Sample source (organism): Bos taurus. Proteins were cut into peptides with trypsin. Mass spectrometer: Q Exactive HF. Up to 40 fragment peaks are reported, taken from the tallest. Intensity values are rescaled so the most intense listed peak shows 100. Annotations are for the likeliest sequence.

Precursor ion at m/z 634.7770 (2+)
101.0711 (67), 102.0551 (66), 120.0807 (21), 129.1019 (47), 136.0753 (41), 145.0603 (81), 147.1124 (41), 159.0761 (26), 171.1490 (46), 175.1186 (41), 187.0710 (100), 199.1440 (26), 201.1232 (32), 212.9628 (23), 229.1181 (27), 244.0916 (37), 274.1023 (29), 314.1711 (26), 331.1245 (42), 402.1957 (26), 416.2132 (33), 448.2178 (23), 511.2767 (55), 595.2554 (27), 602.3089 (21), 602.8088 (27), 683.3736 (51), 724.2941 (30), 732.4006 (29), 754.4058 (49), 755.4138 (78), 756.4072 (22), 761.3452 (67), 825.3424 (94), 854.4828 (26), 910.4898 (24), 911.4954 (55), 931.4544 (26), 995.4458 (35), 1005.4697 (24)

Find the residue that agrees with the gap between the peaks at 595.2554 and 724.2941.
Delta = 129.0387; match: glutamate (E) (residue mass 129.0426).

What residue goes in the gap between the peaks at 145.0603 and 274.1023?
gap=129.0420; residue=glutamate (E); residue mass=129.0426

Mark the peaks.
147.1124 -> y1; 448.2178 -> y3; 595.2554 -> y4; 724.2941 -> y5; 825.3424 -> y6; 995.4458 -> y8; 145.0603 -> b2; 274.1023 -> b3; 331.1245 -> b4; 129.1019 -> y1-H2O; 761.3452 -> y6-CH4SO; 931.4544 -> y8-CH4SO; 244.0916 -> GEG internal; 102.0551 -> immonium E

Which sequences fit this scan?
{"SGEGITEM(+15.99)WDK": "very high, 99%"}